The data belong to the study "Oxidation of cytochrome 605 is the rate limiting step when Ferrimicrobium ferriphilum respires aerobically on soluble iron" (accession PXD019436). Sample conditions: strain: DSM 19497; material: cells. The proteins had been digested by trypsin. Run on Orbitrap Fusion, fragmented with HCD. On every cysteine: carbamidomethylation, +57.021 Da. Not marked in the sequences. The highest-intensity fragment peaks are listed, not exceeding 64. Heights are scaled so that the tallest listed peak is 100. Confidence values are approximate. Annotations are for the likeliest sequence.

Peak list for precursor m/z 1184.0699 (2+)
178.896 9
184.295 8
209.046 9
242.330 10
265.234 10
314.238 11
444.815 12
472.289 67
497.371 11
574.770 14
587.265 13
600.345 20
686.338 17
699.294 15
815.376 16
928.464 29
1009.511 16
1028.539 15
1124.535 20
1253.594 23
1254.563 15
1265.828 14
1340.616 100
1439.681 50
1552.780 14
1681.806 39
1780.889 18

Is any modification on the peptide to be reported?
The answer is no.

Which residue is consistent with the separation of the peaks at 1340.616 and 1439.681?
Here the gap is 99.065, a match for valine (V) with its residue mass of 99.068.

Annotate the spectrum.
y4 = 472.289, y5 +Q = 600.345, y8 +DFF = 1009.511, y9 +D = 1124.535, y10 +E = 1253.594, y11 +S = 1340.616, y12 +V = 1439.681, y13 +L = 1552.780, y14 +E = 1681.806, y15 +V = 1780.889, b6 = 587.265, b7 +V = 686.338, b8 +E = 815.376, b9 +L = 928.464

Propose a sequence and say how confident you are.
DAISEAVELVSEDDFFQPSLR
Match confidence: very high, 99%
Next best: none in contention

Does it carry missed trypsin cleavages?
No.